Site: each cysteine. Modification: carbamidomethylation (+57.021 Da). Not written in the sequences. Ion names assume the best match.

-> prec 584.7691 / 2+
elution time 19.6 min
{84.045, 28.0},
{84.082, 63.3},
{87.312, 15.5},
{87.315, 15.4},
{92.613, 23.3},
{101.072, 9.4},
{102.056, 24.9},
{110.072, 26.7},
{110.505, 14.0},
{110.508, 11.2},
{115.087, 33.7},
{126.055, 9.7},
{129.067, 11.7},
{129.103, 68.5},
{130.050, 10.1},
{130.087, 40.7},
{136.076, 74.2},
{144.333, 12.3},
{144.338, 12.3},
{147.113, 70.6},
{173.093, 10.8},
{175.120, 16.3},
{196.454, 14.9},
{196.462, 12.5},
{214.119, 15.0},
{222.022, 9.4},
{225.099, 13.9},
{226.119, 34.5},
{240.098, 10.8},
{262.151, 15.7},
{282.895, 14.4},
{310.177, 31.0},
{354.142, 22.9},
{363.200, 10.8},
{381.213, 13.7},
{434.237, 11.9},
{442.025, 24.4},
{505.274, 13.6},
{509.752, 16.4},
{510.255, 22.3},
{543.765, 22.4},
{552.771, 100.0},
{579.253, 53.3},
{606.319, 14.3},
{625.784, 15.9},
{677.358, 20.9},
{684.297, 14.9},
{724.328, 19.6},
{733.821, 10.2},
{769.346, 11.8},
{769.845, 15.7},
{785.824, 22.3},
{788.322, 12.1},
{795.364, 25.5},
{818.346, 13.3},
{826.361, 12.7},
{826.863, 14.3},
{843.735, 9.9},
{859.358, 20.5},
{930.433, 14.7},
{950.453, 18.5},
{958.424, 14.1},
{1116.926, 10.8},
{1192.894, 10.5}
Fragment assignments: 147.113: y(1)+ +K, 310.177: y(2)+ +Y, 381.213: y(3)+ +A, 510.255: y(4)+ +E, 788.322: b(6)+, 859.358: b(7)+ +A, 129.103: y(1)-H2O+, 130.087: y(1)-NH3+, 363.200: y(3)-H2O+, 724.328: b(6)-CH4SO+, 795.364: b(7)-CH4SO+, 958.424: b(8)-CH4SO+, 102.056: a(1)+, 552.771: p-CH4SO++, 84.045: immonium E-H2O, 84.082: immonium K-NH3, 136.076: immonium Y
Top hit: EM(ox)RPEEAYK - 0.99
Mass error: +0.5 ppm
Matched intensity: 45%
Source protein: Periplakin (PPL, A0A671V0I1)
Protein's organism: Sparus aurata
Precursor neutral mass: 1167.524 Da
Residues whose order the peaks leave open: E1-E5

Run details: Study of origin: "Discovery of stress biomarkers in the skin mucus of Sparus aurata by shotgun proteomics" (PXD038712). Sample organism: Sparus aurata. Conditions of this sample: material: skin mucus; treatment: hypoxia. The enzyme used for digestion was trypsin. Data were collected on Q Exactive.